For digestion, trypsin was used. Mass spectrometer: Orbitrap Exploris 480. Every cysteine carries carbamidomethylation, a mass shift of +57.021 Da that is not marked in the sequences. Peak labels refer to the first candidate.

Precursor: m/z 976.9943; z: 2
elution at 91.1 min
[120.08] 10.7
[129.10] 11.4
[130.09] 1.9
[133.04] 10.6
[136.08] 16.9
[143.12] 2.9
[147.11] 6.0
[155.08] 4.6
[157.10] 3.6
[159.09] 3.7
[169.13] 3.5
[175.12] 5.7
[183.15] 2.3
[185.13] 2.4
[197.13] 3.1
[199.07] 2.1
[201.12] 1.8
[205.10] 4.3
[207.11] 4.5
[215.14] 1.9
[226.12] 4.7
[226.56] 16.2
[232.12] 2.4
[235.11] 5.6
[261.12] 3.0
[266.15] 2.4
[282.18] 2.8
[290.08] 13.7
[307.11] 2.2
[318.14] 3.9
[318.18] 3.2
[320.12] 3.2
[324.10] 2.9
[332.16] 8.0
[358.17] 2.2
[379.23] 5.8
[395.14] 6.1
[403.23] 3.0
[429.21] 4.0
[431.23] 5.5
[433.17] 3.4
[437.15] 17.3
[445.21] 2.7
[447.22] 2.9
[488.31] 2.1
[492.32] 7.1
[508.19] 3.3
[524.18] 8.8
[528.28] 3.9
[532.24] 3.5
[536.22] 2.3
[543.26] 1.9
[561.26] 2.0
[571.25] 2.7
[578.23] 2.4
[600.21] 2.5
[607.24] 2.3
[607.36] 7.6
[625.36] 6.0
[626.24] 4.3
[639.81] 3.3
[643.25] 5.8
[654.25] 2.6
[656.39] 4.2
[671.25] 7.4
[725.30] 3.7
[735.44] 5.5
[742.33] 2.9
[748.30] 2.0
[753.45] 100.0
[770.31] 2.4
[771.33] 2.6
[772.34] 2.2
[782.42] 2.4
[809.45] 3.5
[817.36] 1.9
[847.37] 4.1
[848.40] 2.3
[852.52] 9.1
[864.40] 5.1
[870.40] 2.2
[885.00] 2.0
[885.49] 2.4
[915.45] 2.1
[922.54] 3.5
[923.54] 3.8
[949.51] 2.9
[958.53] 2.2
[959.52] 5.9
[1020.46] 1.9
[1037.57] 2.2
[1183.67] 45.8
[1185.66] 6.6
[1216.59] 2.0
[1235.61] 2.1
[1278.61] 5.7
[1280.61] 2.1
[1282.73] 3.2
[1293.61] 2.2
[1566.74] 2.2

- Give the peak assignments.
  120.08 [imm F] | 129.10 [y1-H2O] | 130.09 [y1-NH3] | 133.04 [imm C(cam)] | 136.08 [imm Y] | 147.11 [y1] | 169.13 [internal-VP-CO] | 185.13 [internal-AL] | 197.13 [internal-VP] | 207.11 [a2] | 235.11 [b2] | 261.12 [internal-PY] | 266.15 [internal-PPA] | 282.18 [internal-PAL] | 290.08 [internal-CE] | 324.10 [internal-YC] | 332.16 [internal-PYA] | 379.23 [internal-PPAL] | 395.14 [b3] | 431.23 [internal-VPYA] | 437.15 [internal-CEF] | 488.31 [y4] | 492.32 [internal-PPALI] | 524.18 [b4] | 528.28 [internal-PYAVP] | 536.22 [internal-CEFV] | 600.21 [internal-YCEF] | 643.25 [a5] | 656.39 [y6] | 671.25 [b5] | 735.44 [y7-H2O] | 753.45 [y7] | 770.31 [b6] | 852.52 [y8] | 923.54 [y9] | 1183.67 [y11] | 1282.73 [y12]

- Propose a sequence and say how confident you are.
  AYCEFVPYAVPPALIDK [very strong, 99%]